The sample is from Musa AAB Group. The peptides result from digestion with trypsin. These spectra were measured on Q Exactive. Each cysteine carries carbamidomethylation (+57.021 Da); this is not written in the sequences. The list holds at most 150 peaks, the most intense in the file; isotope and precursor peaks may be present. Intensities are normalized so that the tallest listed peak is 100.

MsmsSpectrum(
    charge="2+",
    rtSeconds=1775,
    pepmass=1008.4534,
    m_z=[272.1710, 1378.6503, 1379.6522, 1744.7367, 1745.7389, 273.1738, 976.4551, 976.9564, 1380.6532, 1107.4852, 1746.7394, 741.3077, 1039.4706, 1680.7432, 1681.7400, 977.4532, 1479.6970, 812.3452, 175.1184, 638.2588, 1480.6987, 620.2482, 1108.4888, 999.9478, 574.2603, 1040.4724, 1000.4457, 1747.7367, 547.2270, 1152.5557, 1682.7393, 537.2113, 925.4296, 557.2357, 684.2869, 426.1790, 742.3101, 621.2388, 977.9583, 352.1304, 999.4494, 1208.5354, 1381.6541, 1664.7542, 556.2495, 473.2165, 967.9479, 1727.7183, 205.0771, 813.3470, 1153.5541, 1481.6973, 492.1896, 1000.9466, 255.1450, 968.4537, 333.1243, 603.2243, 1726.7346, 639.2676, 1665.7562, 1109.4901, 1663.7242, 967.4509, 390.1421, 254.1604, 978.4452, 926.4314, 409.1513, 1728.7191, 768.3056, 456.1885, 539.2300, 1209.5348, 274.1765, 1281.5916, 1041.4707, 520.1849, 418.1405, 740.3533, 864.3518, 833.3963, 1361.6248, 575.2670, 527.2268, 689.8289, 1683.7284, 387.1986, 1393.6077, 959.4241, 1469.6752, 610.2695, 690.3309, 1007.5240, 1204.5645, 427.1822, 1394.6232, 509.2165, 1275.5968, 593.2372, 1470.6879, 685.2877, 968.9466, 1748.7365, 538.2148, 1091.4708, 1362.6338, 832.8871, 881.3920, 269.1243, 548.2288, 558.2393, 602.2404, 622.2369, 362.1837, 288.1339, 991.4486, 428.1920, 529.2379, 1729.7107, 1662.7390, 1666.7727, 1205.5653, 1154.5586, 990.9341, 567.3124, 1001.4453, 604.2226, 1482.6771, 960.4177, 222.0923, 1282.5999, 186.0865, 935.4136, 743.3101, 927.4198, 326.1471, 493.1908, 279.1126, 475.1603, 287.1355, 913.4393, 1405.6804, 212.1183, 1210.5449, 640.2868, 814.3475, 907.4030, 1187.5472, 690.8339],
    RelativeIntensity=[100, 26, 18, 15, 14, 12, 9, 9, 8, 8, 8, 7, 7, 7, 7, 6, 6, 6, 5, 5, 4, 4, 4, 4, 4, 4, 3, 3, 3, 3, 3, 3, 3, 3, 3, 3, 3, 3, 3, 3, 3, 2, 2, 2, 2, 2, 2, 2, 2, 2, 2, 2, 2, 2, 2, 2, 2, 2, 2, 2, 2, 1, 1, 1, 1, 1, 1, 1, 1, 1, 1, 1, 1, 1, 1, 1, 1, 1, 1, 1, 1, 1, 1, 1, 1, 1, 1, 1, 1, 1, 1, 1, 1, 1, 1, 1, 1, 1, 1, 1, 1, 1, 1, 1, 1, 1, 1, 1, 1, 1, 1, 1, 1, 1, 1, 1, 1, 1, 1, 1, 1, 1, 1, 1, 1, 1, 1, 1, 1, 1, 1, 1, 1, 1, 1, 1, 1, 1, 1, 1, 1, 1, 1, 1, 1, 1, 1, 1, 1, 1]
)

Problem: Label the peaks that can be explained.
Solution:
272.1710 y2
1378.6503 y12
1379.6522 y12 isotope
1744.7367 b16
1745.7389 b16 isotope
273.1738 y2 isotope
976.4551 parent-CH4SO 2+
976.9564 parent-CH4SO 2+ isotope
1380.6532 y12 2nd isotope
1746.7394 b16 2nd isotope
741.3077 y6
1039.4706 y9
1680.7432 b16-CH4SO
1681.7400 b16-CH4SO isotope
977.4532 parent-CH4SO 2+ 2nd isotope
1479.6970 y13
812.3452 y7
175.1184 y1
638.2588 b6
1480.6987 y13 isotope
620.2482 b6-H2O
999.9478 parent-NH3 2+
574.2603 b6-CH4SO
1040.4724 y9 isotope
1000.4457 parent-NH3 2+ isotope
1747.7367 b16 3rd isotope
547.2270 y4
1152.5557 y10
1682.7393 b16-CH4SO 2nd isotope
537.2113 b5
925.4296 y8
684.2869 y5
742.3101 y6 isotope
977.9583 parent-CH4SO 2+ 3rd isotope
352.1304 b3
999.4494 parent-H2O 2+
1381.6541 y12 3rd isotope
473.2165 b5-CH4SO
1727.7183 b16-NH3
813.3470 y7 isotope
1153.5541 y10 isotope
1481.6973 y13 2nd isotope
1000.9466 parent-NH3 2+ 2nd isotope
255.1450 y2-NH3
333.1243 int M(ox)GQ
1726.7346 b16-H2O
639.2676 b6 isotope
390.1421 int GM(ox)GQ
254.1604 y2-H2O
926.4314 y8 isotope
409.1513 b4
1728.7191 b16-NH3 isotope
274.1765 y2 2nd isotope
1281.5916 y11
1041.4707 y9 2nd isotope
520.1849 b5-NH3
740.3533 y13 2+
864.3518 b8
833.3963 y15 2+ isotope
1361.6248 y12-NH3
575.2670 b6-CH4SO isotope
689.8289 y12 2+
1683.7284 b16-CH4SO 3rd isotope
387.1986 y3
959.4241 b9-H2O
1469.6752 b14
690.3309 y12 2+ isotope
1204.5645 b11
509.2165 a5
1275.5968 b12
1470.6879 b14 isotope
685.2877 y5 isotope
538.2148 b5 isotope
1091.4708 b10
1362.6338 y12-NH3 isotope
832.8871 y15 2+
269.1243 int GQT-H2O
548.2288 y4 isotope
288.1339 b3-CH4SO
1729.7107 b16-NH3 2nd isotope
1205.5653 b11 isotope
1154.5586 y10 2nd isotope
567.3124 int PEINL
1001.4453 parent-NH3 2+ 3rd isotope
1282.5999 y11 isotope
186.0865 int GQ
743.3101 y6 2nd isotope
287.1355 int GQT
913.4393 b9-CH4SO
1405.6804 b14-CH4SO
814.3475 y7 2nd isotope
1187.5472 b11-NH3
690.8339 y12 2+ 2nd isotope

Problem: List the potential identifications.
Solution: FGM(ox)GQTPEINLAGHCDPR - 0.99

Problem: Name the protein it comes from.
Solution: chitinase (GSMUA_303820.1, A0A8D7B5Z8, Musa acuminata), residues 64 to 81 (shared; other genes: 2).